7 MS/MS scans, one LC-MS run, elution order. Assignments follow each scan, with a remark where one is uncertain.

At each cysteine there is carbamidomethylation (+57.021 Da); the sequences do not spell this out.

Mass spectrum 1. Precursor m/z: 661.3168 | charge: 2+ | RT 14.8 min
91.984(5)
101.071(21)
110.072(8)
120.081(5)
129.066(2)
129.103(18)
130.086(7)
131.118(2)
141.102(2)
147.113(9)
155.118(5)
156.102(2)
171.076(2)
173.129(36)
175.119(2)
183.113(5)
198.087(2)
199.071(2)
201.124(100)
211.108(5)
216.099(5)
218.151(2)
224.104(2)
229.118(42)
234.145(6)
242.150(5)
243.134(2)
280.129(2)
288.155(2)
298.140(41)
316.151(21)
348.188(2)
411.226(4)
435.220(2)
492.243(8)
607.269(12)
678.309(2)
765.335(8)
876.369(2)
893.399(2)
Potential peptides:
1. DLSLQSAN[+0.9840]GSNSK | confident, 99%
Molecular formula: C52H88N16O24; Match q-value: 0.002; Precursor neutral mass: 1320.619 Da
Peak assignments: 101.071 Q immonium, 129.103 y1-H2O, 130.086 y1-NH3, 147.113 y1, 198.087 internal QS-H2O, 201.124 a2, 211.108 b2-H2O, 216.099 internal QS, 229.118 b2, 234.145 y2, 242.150 internal LQ, 288.155 a3, 298.140 b3-H2O, 316.151 b3, 348.188 y3, 411.226 b4-H2O, 435.220 y4, 492.243 y5, 607.269 y6, 678.309 y7, 765.335 y8, 876.369 y9-NH3, 893.399 y9

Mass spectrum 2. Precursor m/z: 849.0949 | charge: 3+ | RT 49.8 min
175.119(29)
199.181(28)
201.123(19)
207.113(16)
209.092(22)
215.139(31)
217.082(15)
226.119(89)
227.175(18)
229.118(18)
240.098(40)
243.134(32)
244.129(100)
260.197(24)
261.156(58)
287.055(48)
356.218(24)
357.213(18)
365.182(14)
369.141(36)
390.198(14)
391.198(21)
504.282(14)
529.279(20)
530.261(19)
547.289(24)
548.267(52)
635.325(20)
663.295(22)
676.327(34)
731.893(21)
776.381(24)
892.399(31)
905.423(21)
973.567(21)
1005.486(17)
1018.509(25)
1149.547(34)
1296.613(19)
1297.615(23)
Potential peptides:
1. EQELTTVMSNSFGFGGTNATLVIK at M+1 | tentative, 55%
Precursor neutral mass: 2544.263 Da (M+1 peak)
Peak assignments: 240.098 b2-H2O, 260.197 y2, 369.141 b3-H2O, 973.567 y10

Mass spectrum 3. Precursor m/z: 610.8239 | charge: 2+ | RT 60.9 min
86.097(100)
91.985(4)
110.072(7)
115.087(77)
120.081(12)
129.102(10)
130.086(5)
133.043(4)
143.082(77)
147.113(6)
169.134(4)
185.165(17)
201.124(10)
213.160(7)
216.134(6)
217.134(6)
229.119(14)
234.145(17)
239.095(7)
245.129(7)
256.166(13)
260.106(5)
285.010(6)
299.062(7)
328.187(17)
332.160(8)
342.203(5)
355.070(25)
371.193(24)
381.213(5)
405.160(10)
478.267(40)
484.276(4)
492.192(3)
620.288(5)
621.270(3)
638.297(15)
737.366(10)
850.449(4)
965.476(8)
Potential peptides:
1. [+43.0058]-VIDLVCPFSK | fairly confident, 90%
Molecular formula: C55H89N13O16S; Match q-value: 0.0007; Organism: Vibrio anguillarum; Precursor neutral mass: 1219.633 Da
Peak assignments: 86.097 L/I immonium, 115.087 a1, 120.081 F immonium, 129.102 y1-H2O, 130.086 y1-NH3, 133.043 C(cam) immonium, 143.082 b1, 147.113 y1, 185.165 internal LV-CO, 201.124 internal ID-CO, 213.160 internal LV, 216.134 y2-H2O, 217.134 internal PF-CO, 229.119 internal ID, 234.145 y2, 245.129 internal PF, 256.166 b2, 260.106 internal VC, 328.187 internal DLV, 332.160 internal PFS, 342.203 internal IDL, 371.193 b3, 381.213 y3, 405.160 internal CPF, 478.267 y4, 484.276 b4, 492.192 internal CPFS, 620.288 y5-H2O, 621.270 y5-NH3, 638.297 y5, 737.366 y6, 850.449 y7, 965.476 y8

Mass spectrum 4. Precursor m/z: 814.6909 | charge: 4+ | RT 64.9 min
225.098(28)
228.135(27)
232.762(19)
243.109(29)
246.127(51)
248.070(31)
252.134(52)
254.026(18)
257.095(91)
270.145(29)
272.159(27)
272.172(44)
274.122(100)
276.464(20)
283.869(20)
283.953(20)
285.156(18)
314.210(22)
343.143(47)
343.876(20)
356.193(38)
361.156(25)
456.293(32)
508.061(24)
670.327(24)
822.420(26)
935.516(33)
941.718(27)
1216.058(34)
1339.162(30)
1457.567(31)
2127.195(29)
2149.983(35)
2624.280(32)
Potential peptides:
1. LCSLAQGVSGVSHELLNQIVTLINHDIAPR at M+1 | tentative, 55%
Precursor neutral mass: 3254.734 Da (M+1 peak)
Peak assignments: 246.127 a2, 272.159 internal SLA, 272.172 y2, 274.122 b2, 285.156 internal QGV, 314.210 internal IVT, 343.143 b3-H2O, 356.193 internal LNQ, 361.156 b3, 456.293 y4, 822.420 y7, 935.516 y8

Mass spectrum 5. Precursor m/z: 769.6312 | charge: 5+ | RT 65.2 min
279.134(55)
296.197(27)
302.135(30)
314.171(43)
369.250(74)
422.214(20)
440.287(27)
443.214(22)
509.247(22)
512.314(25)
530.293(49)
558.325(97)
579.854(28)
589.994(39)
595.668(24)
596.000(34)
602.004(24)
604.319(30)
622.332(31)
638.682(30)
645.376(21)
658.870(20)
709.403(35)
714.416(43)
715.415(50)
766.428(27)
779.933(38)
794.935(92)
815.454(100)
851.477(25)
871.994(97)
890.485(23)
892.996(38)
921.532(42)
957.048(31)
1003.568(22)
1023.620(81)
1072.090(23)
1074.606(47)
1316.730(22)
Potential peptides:
1. [+43.0058]-GLAHSLKPVVLMGANGLTEAVLAEIEIALNHHELIK | fairly confident, 85%
Molecular formula: C172H287N47O50S; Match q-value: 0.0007; Organism: Vibrio anguillarum; Precursor neutral mass: 3843.120 Da
Peak assignments: 296.197 internal PVV, 302.135 internal TEA, 314.171 internal LAE, 422.214 b4, 443.214 internal AEIE, 509.247 b5, 530.293 b16^3+, 579.854 b11^2+, 604.319 b6-H2O, 622.332 b6, 645.376 b12^2+, 658.870 y11^2+, 709.403 b14^2+, 715.415 y12^2+, 766.428 b15^2+, 779.933 y13^2+, 794.935 b16^2+, 815.454 y14^2+, 851.477 b17^2+, 871.994 y15^2+, 890.485 y7, 892.996 b18-H2O^2+, 921.532 y16^2+, 957.048 y17^2+, 1003.568 y8, 1072.090 y19^2+, 1074.606 y9, 1316.730 y11

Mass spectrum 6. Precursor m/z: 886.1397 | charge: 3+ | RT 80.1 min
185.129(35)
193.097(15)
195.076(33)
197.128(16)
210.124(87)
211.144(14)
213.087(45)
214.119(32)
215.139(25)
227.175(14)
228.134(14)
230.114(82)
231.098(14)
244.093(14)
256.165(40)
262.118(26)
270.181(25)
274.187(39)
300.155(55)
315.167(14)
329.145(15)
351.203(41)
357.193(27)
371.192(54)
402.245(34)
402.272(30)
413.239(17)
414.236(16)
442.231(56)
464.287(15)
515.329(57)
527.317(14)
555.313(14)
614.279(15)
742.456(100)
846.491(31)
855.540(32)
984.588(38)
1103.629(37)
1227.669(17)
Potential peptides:
1. ADIAALGDDALAALFNEELGAVIQVR at M+1 | fairly confident, 90%
Molecular formula: C117H191N31O39; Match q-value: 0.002; Organism: Vibrio anguillarum; Precursor neutral mass: 2655.397 Da (M+1 peak)
Peak assignments: 228.134 internal GAV, 256.165 internal IAA, 274.187 y2, 300.155 b3, 371.192 b4, 402.245 y3, 414.236 a5, 442.231 b5, 515.329 y4, 527.317 a6, 555.313 b6, 742.456 y7, 855.540 y8, 984.588 y9, 1227.669 y11

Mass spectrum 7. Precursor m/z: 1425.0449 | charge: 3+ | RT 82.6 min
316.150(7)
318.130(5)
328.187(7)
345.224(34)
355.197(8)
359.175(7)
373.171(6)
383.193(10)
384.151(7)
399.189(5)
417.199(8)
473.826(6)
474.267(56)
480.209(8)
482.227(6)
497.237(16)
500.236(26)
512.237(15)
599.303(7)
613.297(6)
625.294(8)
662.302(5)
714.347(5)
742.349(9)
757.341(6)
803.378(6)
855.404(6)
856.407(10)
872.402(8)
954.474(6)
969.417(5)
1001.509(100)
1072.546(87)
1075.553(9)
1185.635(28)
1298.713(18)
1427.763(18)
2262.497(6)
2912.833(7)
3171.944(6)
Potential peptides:
1. TTDVTGDISLPEGVEMVMPGDNIQM[+15.9949]VVELIAPIAMDEGLR at M+1 | tentative, 40%
2. TTDVTGDISLPEGVEMVM[+15.9949]PGDNIQMVVELIAPIAMDEGLR at M+1 | doubtful, 25%
3. TTDVTGDISLPEGVEM[+15.9949]VMPGDNIQMVVELIAPIAMDEGLR at M+1 | doubtful, 20%
Organism: Vibrio anguillarum; Precursor neutral mass: 4272.113 Da (M+1 peak)
Peak assignments, taking the likeliest candidate: 316.150 internal TDV, 318.130 b3, 328.187 internal VVE, 345.224 y3, 373.171 internal DVTG, 383.193 internal PEGV, 384.151 internal PGDN, 399.189 b4-H2O, 417.199 b4, 474.267 y4, 497.237 internal PGDNI, 500.236 b5-H2O, 512.237 internal PEGVE, 625.294 internal PGDNIQ, 803.378 b8, 872.402 b9-H2O, 1001.509 y9, 1072.546 y10, 1185.635 y11, 1298.713 y12, 1427.763 y13

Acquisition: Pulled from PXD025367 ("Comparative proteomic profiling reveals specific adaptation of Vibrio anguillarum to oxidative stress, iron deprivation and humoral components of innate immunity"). This sample is of Vibrio anguillarum origin. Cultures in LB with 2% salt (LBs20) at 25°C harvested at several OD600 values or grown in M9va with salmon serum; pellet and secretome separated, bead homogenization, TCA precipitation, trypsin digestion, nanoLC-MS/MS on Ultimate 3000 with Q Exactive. Protein cleavage by trypsin. Instrument: Q Exactive (fragmentation by HCD).